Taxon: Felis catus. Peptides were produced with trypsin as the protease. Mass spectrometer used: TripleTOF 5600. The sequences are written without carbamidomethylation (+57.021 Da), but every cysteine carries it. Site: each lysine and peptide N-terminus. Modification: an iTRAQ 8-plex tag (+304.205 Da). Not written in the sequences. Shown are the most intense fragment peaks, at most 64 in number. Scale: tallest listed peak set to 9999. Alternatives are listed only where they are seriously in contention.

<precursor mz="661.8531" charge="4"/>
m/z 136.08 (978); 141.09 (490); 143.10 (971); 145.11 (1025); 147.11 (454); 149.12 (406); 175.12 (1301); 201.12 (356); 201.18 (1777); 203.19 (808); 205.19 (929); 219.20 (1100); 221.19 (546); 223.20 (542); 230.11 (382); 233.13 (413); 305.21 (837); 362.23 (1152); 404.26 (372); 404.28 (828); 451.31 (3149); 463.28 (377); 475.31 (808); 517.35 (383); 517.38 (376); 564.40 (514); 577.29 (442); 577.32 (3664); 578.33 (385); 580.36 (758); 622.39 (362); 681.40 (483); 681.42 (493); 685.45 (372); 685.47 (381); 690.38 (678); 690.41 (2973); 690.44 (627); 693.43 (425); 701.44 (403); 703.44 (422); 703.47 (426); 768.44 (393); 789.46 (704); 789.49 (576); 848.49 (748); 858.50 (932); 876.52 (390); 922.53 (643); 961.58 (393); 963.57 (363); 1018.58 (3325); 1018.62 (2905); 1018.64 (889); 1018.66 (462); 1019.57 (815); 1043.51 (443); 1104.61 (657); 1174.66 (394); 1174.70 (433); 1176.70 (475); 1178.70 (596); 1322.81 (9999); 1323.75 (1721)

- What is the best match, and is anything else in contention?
  TGNLVSLSAQNLVDCSTEK
Confidence: 99%
Alternative assignments: n/a

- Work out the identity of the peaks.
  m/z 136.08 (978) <unknown>; 141.09 (490) <unknown>; 143.10 (971) <unknown>; 145.11 (1025) <unknown>; 147.11 (454) <unknown>; 149.12 (406) <unknown>; 175.12 (1301) <unknown>; 201.12 (356) <unknown>; 201.18 (1777) <unknown>; 203.19 (808) <unknown>; 205.19 (929) <unknown>; 219.20 (1100) <unknown>; 221.19 (546) <unknown>; 223.20 (542) <unknown>; 230.11 (382) <unknown>; 233.13 (413) <unknown>; 305.21 (837) <whole tag>; 362.23 (1152) <unknown>; 404.26 (372) <unknown>; 404.28 (828) <unknown>; 451.31 (3149) <y1>; 463.28 (377) <b2>; 475.31 (808) <unknown>; 517.35 (383) <unknown>; 517.38 (376) <unknown>; 564.40 (514) <unknown>; 577.29 (442) <unknown>; 577.32 (3664) <b3>; 578.33 (385) <unknown>; 580.36 (758) <y2>; 622.39 (362) <unknown>; 681.40 (483) <y3>; 681.42 (493) <unknown>; 685.45 (372) <unknown>; 685.47 (381) <unknown>; 690.38 (678) <unknown>; 690.41 (2973) <b4>; 690.44 (627) <unknown>; 693.43 (425) <unknown>; 701.44 (403) <unknown>; 703.44 (422) <unknown>; 703.47 (426) <unknown>; 768.44 (393) <y4>; 789.46 (704) <unknown>; 789.49 (576) <b5>; 848.49 (748) <unknown>; 858.50 (932) <b6-H2O>; 876.52 (390) <b6>; 922.53 (643) <unknown>; 961.58 (393) <unknown>; 963.57 (363) <unknown>; 1018.58 (3325) <unknown>; 1018.62 (2905) <unknown>; 1018.64 (889) <unknown>; 1018.66 (462) <unknown>; 1019.57 (815) <unknown>; 1043.51 (443) <y6>; 1104.61 (657) <unknown>; 1174.66 (394) <unknown>; 1174.70 (433) <unknown>; 1176.70 (475) <unknown>; 1178.70 (596) <unknown>; 1322.81 (9999) <unknown>; 1323.75 (1721) <unknown>

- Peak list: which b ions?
  b2, b3, b4, b5 and b6.

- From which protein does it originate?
  Cathepsin S (CTSS, A0ABI7ZVM4), residues 168 to 186.

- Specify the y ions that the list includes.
  y1, y2, y3, y4 and y6.